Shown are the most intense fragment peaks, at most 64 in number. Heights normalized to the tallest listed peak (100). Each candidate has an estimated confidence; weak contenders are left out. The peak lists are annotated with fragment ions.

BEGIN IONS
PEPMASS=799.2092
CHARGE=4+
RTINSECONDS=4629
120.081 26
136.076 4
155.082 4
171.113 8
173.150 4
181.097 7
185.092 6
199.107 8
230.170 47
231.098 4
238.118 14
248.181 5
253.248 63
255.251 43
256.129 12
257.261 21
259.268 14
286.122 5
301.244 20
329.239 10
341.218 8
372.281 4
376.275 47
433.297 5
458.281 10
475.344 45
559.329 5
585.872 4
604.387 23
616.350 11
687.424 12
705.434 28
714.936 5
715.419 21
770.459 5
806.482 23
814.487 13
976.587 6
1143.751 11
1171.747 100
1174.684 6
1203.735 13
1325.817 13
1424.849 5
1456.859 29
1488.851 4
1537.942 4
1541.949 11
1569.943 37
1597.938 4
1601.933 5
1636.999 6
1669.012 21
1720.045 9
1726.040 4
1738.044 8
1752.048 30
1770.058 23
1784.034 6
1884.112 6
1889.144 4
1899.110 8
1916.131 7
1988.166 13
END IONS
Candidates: none found

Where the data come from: Source species: Lathyrus oleraceus subsp. oleraceus. Proteins were cut into peptides with trypsin. The experiment used Q Exactive as its mass spectrometer.